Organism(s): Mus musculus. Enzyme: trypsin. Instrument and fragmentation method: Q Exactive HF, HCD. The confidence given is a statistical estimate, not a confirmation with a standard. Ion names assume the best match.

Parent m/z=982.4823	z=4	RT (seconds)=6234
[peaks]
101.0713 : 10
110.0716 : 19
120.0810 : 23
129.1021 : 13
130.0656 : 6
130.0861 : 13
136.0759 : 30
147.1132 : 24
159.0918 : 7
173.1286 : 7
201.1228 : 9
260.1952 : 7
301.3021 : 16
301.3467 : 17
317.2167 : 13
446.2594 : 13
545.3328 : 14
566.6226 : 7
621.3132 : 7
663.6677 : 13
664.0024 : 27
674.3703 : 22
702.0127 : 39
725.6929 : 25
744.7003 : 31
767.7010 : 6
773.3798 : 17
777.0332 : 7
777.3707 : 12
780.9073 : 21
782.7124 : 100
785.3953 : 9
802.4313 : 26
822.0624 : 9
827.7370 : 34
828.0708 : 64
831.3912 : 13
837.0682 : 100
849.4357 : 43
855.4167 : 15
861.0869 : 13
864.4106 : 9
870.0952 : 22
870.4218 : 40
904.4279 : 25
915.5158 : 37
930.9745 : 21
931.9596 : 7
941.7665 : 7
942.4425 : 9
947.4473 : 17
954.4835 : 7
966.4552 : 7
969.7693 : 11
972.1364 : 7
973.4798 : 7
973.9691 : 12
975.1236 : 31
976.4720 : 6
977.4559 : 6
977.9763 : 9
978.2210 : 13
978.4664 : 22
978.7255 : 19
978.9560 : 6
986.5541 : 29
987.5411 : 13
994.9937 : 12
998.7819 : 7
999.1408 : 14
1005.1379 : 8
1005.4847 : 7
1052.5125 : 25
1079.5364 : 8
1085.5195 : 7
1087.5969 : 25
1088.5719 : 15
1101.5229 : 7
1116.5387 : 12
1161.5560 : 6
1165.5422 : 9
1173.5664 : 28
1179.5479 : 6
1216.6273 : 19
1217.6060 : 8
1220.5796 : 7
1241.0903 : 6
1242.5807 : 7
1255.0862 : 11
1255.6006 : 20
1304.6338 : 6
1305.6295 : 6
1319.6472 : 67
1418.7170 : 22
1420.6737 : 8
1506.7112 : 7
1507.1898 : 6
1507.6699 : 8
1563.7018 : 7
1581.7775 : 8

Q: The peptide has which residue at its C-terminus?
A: Lysine, K.

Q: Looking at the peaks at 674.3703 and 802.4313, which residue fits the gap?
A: Measured gap 128.0610 versus residue mass 128.0586: a match to glutamine (Q).

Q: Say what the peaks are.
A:
mz,ion
147.1132,y(1) +K
260.1952,y(2) +L
317.2167,y(3) +G
446.2594,y(4) +E
545.3328,y(5) +V
674.3703,y(6) +E
802.4313,y(7) +Q
915.5158,y(8) +L
986.5541,y(9) +A
1087.5969,y(10) +T
1216.6273,y(11) +E
1319.6472,y(12) +C
1418.7170,y(13) +V
1581.7775,y(14) +Y
780.9073,b(14)++
849.4357,b(15)++ +H
566.6226,b(15)+++
930.9745,b(16)++ +Y
994.9937,b(17)++ +Q
663.6677,b(17)+++
1052.5125,b(18)++ +D
702.0127,b(18)+++
725.6929,b(19)+++ +A
1116.5387,b(20)++ +G
744.7003,b(20)+++
1173.5664,b(21)++ +N
782.7124,b(21)+++
1255.0862,b(22)++ +Y
837.0682,b(22)+++
1304.6338,b(23)++ +V
870.0952,b(23)+++
904.4279,b(24)+++ +C
1420.6737,b(25)++ +E
947.4473,b(25)+++
1506.7112,b(27)++ +TA
129.1021,y(1)-H2O
130.0861,y(1)-NH3
785.3953,y(7)-NH3
1079.5364,b(19)-NH3++
977.9763,p-H2O++++
978.2210,p-NH3++++
173.1286,int SL-CO
201.1228,int SL
101.0713,imm(Q)
110.0716,imm(H)
120.0810,imm(F)
136.0759,imm(Y)
664.0024,b(17)+++ iso1
870.4218,b(23)+++ iso1
978.4664,p-NH3++++ iso1
978.7255,p-NH3++++ iso2

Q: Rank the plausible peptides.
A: DNIRLRSSPSFSSLHYQDAGNYVCETALQEVEGLK
Conf.: 0.99
Other possibilities: none